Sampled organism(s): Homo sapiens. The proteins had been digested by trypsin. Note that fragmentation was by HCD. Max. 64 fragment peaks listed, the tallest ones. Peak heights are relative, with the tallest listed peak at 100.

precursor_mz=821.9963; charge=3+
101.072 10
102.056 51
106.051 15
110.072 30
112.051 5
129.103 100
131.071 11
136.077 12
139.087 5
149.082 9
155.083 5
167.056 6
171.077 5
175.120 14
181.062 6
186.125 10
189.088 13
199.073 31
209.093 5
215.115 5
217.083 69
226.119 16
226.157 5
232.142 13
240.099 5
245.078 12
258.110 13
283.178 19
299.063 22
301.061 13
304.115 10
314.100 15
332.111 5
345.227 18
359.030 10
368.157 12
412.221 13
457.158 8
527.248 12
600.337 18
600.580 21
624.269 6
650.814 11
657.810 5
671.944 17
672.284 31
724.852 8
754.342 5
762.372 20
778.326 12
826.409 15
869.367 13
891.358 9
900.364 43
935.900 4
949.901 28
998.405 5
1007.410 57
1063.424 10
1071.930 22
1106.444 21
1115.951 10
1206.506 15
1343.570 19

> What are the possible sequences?
1. (pyro)-QQQEKEDAEHHPDEDVDESES | 99%

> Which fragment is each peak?
101.072 imm(Q)
102.056 imm(E)
106.051 y1+
110.072 imm(H)
217.083 y2-H2O+
240.099 b2+
245.078 internal-ED
258.110 internal-QE
304.115 y3-H2O+
314.100 internal-DES-H2O
332.111 internal-DES
368.157 b3+
457.158 internal-PDED
672.284 b11++
754.342 b6+
778.326 b13++
869.367 b7+
891.358 b15-H2O++
900.364 b15++
949.901 b16++
998.405 b17-H2O++
1007.410 b17++
1063.424 b18-NH3++
1071.930 b18++
1106.444 b19-H2O++
1206.506 b10+
1343.570 b11+

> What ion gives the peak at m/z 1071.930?
The ion b18++ accounts for m/z 1071.930: the first 18 residues (QQQEKEDAEHHPDEDVDE), charge 2+.

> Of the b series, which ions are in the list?
b2, b3, b6, b7, b10, b11, b13, b15, b16, b17 and b18.

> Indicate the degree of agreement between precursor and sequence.
Theory gives m/z 821.9933; the error is then +3.6 ppm.

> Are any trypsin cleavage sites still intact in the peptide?
Cleavage did not occur after K5; the total is 1.